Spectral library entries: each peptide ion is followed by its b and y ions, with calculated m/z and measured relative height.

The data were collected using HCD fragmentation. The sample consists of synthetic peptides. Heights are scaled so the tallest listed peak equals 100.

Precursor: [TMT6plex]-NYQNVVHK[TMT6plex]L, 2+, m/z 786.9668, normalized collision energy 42
749.378=100.0 [b4]
344.213=84.0 [b1]
848.446=79.0 [b5]
626.419=57.0 [y3]
489.360=54.0 [y2]
947.515=44.0 [b6]
507.276=40.0 [b2]
635.335=40.0 [b3]
725.487=27.0 [y4]
1084.574=15.0 [b7]
938.598=11.0 [y6]

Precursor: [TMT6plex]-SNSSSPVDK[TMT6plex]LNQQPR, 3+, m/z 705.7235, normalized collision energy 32
556.841=100.0 [y7^2]
1003.489=42.7 [b8]
692.341=22.5 [b5]
922.499=20.2 [b13^2]
642.332=18.0 [y5]
971.026=18.0 [b14^2]
737.419=16.9 [b10^2]
858.470=16.9 [b12^2]
272.172=14.6 [y2]
680.877=12.4 [b9^2]
712.415=11.2 [y10^2]
794.441=10.1 [b11^2]
605.309=9.0 [b4]
899.984=9.0 [y14^2]
175.119=7.9 [y1]
317.202=7.9 [b1]
431.245=7.9 [b2]
614.354=6.7 [y8^2]
755.416=6.7 [y6]
518.277=5.6 [b3]
799.447=5.6 [y12^2]
842.963=5.6 [y13^2]
888.462=5.6 [b7]
400.230=4.5 [y3]
755.931=4.5 [y11^2]
1112.674=3.4 [y7]
1227.701=3.4 [y8]
528.289=2.2 [y4]

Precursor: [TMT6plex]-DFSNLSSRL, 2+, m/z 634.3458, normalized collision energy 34
693.341=100.0 [b4]
568.799=95.0 [b8^2]
345.197=92.0 [b1]
923.495=78.0 [y8]
806.425=54.0 [b5]
893.457=33.0 [b6]
579.298=26.0 [b3]
776.426=24.0 [y7]
492.266=22.0 [b2]
462.267=14.0 [y4]
980.489=13.0 [b7]
575.351=12.0 [y5]
689.394=12.0 [y6]
132.102=8.0 [y1]
288.203=8.0 [y2]
375.235=7.0 [y3]

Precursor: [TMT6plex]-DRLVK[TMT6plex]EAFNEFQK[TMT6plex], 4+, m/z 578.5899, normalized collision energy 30
554.319=100.0 [b10^3]
603.342=65.0 [b11^3]
504.334=54.0 [y2]
376.276=36.0 [y1]
646.028=22.0 [b12^3]
651.403=21.0 [y3]
511.305=19.0 [b9^3]
830.975=18.0 [b10^2]
400.589=12.0 [b6^3]
326.205=7.0 [y3^2]
473.290=6.0 [b8^3]
766.453=6.0 [b9^2]
252.671=5.0 [y2^2]
904.509=5.0 [b11^2]
345.197=4.0 [b1]
709.432=4.0 [b8^2]
780.445=4.0 [y4]
251.153=3.0 [b2^2]
604.354=3.0 [y11^3]
424.268=2.0 [b7^3]
600.379=2.0 [b6^2]
635.898=2.0 [b7^2]
656.387=2.0 [y12^3]
1112.594=1.0 [y7]

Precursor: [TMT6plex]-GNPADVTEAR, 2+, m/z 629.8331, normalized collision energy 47
684.351=100.0 [b5]
401.235=75.0 [b2]
246.156=74.0 [y2]
175.119=66.0 [y1]
575.315=52.0 [y5]
287.192=31.0 [b1]
569.324=15.0 [b4]
858.432=13.0 [y8]
783.420=9.0 [b6]
476.246=8.0 [y4]
498.287=8.0 [b3]
375.199=6.0 [y3]
690.342=6.0 [y6]
884.468=5.0 [b7]
761.379=4.0 [y7]
972.474=2.0 [y9]
1013.510=1.0 [b8]

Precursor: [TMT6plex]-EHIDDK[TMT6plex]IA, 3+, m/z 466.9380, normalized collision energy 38
496.272=100.0 [b2]
420.208=45.0 [b5^2]
359.213=37.0 [b1]
362.695=26.0 [b4^2]
248.639=21.0 [b2^2]
790.451=20.0 [y5]
598.837=14.0 [b6^2]
560.397=12.0 [y3]
675.424=10.0 [y4]
839.410=7.0 [b5]
305.182=4.0 [b3^2]
203.139=3.0 [y2]
609.356=2.0 [b3]
724.383=2.0 [b4]
903.535=2.0 [y6]

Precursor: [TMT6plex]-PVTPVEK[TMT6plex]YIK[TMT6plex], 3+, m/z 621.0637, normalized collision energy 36
667.926=100.0 [y7^2]
718.450=59.0 [y8^2]
376.276=50.0 [y1]
527.339=47.0 [b3]
426.291=38.0 [b2]
505.344=32.0 [y4^2]
1334.845=31.0 [y7]
652.423=26.0 [y3]
686.916=22.0 [b8^2]
489.360=19.0 [y2]
743.458=17.0 [b9^2]
605.384=15.0 [b7^2]
767.984=14.0 [y9^2]
569.865=13.0 [y5^2]
723.460=10.0 [b5]
1138.724=8.0 [y5]
1009.681=7.0 [y4]
619.400=5.0 [y6^2]
327.223=4.0 [b1]
624.392=4.0 [b4]
1237.792=4.0 [y6]
1435.892=4.0 [y8]
1534.961=3.0 [y9]

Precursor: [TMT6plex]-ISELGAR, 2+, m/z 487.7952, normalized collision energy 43
175.119=100.0 [y1]
559.329=92.0 [b3]
416.262=54.0 [y4]
729.434=41.0 [b5]
343.254=36.0 [b1]
430.286=31.0 [b2]
632.336=28.0 [y6]
672.413=22.0 [b4]
303.178=11.0 [y3]
246.156=7.0 [y2]
545.304=6.0 [y5]
273.156=3.0 [y5^2]

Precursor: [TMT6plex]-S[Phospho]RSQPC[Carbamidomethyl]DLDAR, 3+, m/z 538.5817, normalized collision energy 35
246.156=100.0 [y2]
684.794=17.0 [b9^2]
846.377=9.0 [y7]
175.119=7.0 [y1]
474.267=6.0 [y4]
570.739=6.0 [b7^2]
423.692=5.0 [y7^2]
384.684=4.0 [b4^2]
589.294=4.0 [y5]
749.325=3.0 [y6]
277.138=1.0 [b2^2]
361.183=1.0 [y3]
768.360=1.0 [b4]